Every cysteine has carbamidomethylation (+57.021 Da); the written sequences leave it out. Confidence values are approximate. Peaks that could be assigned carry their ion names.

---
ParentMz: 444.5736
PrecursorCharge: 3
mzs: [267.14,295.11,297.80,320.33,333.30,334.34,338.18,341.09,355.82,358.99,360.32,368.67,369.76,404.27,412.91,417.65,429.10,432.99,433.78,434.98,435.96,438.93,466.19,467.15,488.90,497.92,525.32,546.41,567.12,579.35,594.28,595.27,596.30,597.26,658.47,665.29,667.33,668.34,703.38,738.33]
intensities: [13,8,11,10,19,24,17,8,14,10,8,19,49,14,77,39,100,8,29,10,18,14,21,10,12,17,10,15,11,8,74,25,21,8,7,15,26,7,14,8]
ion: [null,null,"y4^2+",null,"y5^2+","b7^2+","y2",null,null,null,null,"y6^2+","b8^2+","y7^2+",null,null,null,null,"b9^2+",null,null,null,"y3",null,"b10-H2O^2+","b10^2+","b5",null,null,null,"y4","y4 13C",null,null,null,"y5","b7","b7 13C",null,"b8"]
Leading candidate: AKDPLAAAQQYR, probability 0.99
Molecular formula: C58H94N18O18 | Theoretical neutral mass: 1330.6993 Da | Source protein: Uridine 5'-monophosphate synthase (KP509_27G060200, A0A8T2RIA9) | Protein's organism: Ceratopteris richardii | Neutral mass: 1330.699 Da

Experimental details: Derived from Ceratopteris richardii. Conditions of this sample: run type: fraction series; material: frond extract; extract: native extract, size exclusion chromatography. Proteins were proteolysed with trypsin. MS instrument: Orbitrap Fusion. Fragment tolerance: 0.5 m/z.